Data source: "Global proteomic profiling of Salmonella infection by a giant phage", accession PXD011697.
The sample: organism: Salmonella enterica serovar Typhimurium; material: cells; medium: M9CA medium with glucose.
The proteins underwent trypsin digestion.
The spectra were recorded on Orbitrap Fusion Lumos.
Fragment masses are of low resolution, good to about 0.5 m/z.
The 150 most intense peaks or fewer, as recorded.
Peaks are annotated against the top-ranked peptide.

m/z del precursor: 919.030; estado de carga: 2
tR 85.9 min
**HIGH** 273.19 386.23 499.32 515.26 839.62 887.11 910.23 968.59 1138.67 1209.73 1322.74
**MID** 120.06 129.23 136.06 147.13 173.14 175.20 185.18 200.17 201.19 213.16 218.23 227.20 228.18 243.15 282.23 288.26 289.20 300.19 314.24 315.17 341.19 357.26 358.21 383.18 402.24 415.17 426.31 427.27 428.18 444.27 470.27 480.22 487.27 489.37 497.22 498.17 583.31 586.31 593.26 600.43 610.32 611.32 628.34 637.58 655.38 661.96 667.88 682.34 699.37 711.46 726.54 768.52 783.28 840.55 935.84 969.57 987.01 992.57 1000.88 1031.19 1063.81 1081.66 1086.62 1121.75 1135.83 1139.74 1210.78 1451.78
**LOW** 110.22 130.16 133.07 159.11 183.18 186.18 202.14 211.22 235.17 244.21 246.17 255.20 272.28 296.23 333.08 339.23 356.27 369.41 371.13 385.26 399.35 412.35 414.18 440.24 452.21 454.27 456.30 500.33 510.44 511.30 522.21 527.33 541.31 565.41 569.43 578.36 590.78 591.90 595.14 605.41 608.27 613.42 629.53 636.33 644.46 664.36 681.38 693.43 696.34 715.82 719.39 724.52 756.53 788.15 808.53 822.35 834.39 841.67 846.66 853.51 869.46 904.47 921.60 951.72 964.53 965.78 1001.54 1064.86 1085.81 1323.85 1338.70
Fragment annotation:
  147.13 y1 +K
  218.23 y2 +A
  289.20 y3 +A
  402.24 y4 +L
  499.32 y5 +P
  655.38 y6 +R
  768.52 y7 +L
  839.62 y8 +A
  968.59 y9 +E
  1081.66 y10 +L
  541.31 y10^2
  1138.67 y11 +G
  1209.73 y12 +A
  605.41 y12^2
  1322.74 y13 +L
  1451.78 y14 +E
  726.54 y14^2
  159.11 b2 +AS
  273.19 b3 +N
  386.23 b4 +L
  515.26 b5 +E
  628.34 b6 +L
  699.37 b7 +A
  756.53 b8 +G
  869.46 b9 +L
  1338.70 b13
  200.17 y2-H2O
  385.26 y4-NH3
  255.20 b3-H2O
  497.22 b5-H2O
  498.17 b5-NH3
  610.32 b6-H2O
  611.32 b6-NH3
  681.38 b7-H2O
  682.34 b7-NH3
  358.21 a4
  487.27 a5
  910.23 prec-H2O^2
  500.33 y5+i
  629.53 b6+i
  840.55 y8+i
  969.57 y9+i
  1139.74 y11+i
  1210.78 y12+i
  1323.85 y13+i
Possible identities:
- ASNLELAGLEALRPLAAK [99%]
Chemical formula: C81H141N23O25; Share of listed intensity explained: 47%; Backbone bonds with an ion: 16 of 17; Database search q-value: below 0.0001; Residues whose order the peaks leave open: A1-S2